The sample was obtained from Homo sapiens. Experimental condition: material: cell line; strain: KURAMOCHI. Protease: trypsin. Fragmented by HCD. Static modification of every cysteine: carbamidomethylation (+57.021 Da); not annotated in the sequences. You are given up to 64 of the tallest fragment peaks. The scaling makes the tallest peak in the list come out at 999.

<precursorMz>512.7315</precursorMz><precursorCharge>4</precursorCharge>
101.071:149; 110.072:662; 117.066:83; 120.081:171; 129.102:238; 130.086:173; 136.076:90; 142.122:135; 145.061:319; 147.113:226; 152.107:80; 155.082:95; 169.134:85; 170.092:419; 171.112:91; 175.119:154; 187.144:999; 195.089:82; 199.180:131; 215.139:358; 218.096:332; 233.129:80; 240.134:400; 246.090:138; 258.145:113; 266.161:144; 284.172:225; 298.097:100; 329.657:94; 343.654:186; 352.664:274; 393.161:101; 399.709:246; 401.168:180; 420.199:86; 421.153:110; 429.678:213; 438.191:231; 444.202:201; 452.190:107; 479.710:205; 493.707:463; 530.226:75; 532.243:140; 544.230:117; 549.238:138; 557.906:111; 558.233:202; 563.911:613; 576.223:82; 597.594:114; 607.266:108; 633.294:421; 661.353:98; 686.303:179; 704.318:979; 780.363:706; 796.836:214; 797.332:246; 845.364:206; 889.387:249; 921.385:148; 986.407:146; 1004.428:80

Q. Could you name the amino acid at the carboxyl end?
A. Lysine (K).

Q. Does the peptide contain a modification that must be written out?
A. Yes, this peptide carries carbamylation on the N-terminus.

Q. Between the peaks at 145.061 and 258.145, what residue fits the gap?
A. The residue matching the gap of 113.084 is leucine or isoleucine (L/I), residue mass 113.084.

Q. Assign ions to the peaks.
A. imm Q at 101.071; imm H at 110.072; a1 at 117.066; y1-18 at 129.102; y1-17 at 130.086; imm Y at 136.076; b1 at 145.061; y1 at 147.113; int(PG) at 155.082; int(LT-28) at 187.144; int(GH) at 195.089; int(LT) at 215.139; b2-18 at 240.134; b2 at 258.145; y2-18 at 266.161; y2 at 284.172; int(CH) at 298.097; y5^2+ at 352.664; int(PGGHA) at 420.199; int(PYC) at 421.153; y3 at 444.202; y8-18^2+ at 493.707; int(PGGHAE) at 549.238; y15^3+ at 563.911; y16^3+ at 597.594; y4 at 607.266; y5 at 704.318; y14^2+ at 796.836; y14^2+ iso1 at 797.332; y15^2+ at 845.364; y8-18 at 986.407; y8 at 1004.428

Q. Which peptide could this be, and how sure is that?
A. (carb)-TLTPGGHAEHDGQPYCHK
Match probability: 99%